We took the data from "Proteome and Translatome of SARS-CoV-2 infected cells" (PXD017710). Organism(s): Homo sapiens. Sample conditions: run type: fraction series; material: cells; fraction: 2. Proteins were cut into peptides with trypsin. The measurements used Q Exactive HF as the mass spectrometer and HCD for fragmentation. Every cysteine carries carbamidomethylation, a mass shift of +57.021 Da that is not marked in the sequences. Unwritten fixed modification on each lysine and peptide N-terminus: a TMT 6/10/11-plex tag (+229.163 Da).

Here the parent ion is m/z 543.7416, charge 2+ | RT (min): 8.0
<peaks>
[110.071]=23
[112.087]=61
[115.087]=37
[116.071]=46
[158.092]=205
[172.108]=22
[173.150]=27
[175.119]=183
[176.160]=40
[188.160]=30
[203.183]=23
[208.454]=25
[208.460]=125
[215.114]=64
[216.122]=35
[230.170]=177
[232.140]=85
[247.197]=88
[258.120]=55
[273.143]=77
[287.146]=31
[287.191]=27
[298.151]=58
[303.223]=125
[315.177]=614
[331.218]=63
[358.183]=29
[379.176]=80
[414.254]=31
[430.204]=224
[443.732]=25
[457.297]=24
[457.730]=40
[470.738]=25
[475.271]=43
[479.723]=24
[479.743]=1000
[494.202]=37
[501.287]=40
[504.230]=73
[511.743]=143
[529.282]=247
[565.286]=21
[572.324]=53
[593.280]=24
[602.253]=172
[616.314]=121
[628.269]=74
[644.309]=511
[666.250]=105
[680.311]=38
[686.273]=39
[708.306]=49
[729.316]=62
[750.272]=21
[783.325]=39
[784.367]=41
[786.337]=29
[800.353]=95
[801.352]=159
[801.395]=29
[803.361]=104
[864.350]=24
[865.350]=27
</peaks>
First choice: TM(+15.99)DDM(+15.99)GR (0.90)
Modifications: oxidation on M2 and oxidation on M5
Elemental formula: C38[13C]4H72N11[15N]O17S2
Precursor error: +0.2 ppm
Explained intensity: 48%
Bond coverage: 5 of 6
Source protein: Amine oxidase [flavin-containing] B (MAOB, P27338)
Location: 121-127
Organism: Homo sapiens
Neutral mass: 1085.469 Da
Fragment assignments:
112.09 → Imm-R-NH3
158.09 → y1-NH3
175.12 → y1
215.11 → y2-NH3
230.17 → cleaved tag
232.14 → y2
303.22 → a1
315.18 → y3-CH4SO
331.22 → b1
379.18 → y3
414.25 → b2-CH4SO
430.20 → y4-CH4SO
494.20 → y4
511.74 → precursor-CH4SO^2+
529.28 → b3-CH4SO
565.29 → a3
593.28 → b3
644.31 → b4-CH4SO
680.31 → a4
708.31 → b4